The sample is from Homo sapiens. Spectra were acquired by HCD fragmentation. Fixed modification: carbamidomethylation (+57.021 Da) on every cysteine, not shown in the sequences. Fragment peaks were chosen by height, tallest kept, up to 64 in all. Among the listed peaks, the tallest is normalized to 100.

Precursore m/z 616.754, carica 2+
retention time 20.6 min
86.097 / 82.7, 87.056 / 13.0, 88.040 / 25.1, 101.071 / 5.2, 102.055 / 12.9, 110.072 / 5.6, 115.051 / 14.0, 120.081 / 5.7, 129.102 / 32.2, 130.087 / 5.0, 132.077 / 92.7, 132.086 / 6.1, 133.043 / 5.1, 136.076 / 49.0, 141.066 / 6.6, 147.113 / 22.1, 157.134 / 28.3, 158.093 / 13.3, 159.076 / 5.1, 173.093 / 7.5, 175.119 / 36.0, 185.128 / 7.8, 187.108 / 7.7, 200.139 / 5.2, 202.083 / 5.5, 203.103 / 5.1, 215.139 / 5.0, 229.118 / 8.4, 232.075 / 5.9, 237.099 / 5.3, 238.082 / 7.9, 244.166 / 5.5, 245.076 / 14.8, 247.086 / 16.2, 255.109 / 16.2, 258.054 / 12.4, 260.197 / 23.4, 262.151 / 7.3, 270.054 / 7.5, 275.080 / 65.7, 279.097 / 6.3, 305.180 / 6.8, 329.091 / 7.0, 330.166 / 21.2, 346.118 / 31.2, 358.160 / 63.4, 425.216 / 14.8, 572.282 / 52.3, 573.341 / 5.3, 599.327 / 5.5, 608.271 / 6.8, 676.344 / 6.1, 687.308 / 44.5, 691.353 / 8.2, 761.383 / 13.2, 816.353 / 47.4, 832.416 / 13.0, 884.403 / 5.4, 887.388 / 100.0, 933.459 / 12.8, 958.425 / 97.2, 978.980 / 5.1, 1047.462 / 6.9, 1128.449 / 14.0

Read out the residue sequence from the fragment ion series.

The precursor has m/z 616.754 and charge 2+, which gives a neutral mass of 1231.493 Da.

In the y series, reading runs from the C-terminus and begins at water plus a proton (19.018):
y1 175.119: +156.101 = R
y2 262.151: +87.032 = S
y3 425.216: +163.065 = Y
y4 572.282: +147.066 = F
y5 687.308: +115.026 = D
y6 816.353: +129.045 = E
y7 887.388: +71.035 = A
y8 958.425: +71.037 = A
Gap between the last y ion and the whole peptide (MH+): 274.08 = perhaps C(+57.02) + N (order unknown)

b series read N-terminus first; origin at a proton (1.007):
b2 275.080: +274.073 = perhaps C(+57.02) + N (order unknown)
b3 346.118: +71.038 = A

These singly charged ions give only part of the sequence: <gap 274.073>AAEDFYSR.

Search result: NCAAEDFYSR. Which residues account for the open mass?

NC[Carbamidomethyl] weighs 274.074, for the gap of 274.073.
Peptide mass: 1231.493 Da (calculated).

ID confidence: firm, 99%
Explained peaks: a1 87.056, immonium D 88.040, immonium E 102.055, immonium F 120.081, immonium C(cam) 133.043, immonium Y 136.076, y1-NH3 158.093, y1 175.119, int. CA 232.075, int. ED 245.076, a2 247.086, b2-NH3 258.054, y2 262.151, b2 275.080, b3-NH3 329.091, b3 346.118, y3 425.216, y4 572.282, y5 687.308, y6 816.353, y7 887.388, y8 958.425